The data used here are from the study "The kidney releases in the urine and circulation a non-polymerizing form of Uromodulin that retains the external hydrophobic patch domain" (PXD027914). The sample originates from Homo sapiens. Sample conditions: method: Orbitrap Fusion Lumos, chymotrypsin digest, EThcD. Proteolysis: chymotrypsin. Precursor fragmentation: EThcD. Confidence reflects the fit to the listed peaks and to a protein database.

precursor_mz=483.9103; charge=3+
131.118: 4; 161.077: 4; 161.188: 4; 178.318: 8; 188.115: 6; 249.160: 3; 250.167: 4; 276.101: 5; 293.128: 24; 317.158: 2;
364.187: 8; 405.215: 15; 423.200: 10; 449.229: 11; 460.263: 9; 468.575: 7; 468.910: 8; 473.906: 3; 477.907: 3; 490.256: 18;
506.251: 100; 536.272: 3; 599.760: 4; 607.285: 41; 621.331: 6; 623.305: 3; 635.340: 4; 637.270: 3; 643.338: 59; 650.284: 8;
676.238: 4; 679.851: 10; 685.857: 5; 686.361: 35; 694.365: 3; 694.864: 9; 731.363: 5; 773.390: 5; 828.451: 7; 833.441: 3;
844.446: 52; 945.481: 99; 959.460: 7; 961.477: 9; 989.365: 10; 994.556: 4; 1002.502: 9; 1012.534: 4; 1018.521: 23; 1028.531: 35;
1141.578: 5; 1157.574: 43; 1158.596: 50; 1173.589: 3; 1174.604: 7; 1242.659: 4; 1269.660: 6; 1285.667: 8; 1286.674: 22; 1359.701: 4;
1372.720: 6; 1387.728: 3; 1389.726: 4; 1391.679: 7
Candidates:
1. M(ox)QRGQPLSPEKY (confidence 0.99)
Elemental formula: C62H100N18O20S
Calculated mass: 1448.7082 Da
Precursor error: +0.6 ppm
Protein match: Immunoglobulin heavy constant mu (IGHM, P01871)
Position in protein: 366-377
Residues the ladder does not order: M1-Q2
Peak identities:
276.10 → b2
293.13 → c2
423.20 → z3
449.23 → c3
477.91 → precursor-H2O 3+
506.25 → c4
536.27 → y4
607.29 → z5
623.31 → y5
643.34 → c11 2+
731.36 → c6
833.44 → y7
844.45 → c7
945.48 → z8
1002.50 → z9
1018.52 → y9
1028.53 → c9
1157.57 → c10
1158.60 → z10
1285.67 → c11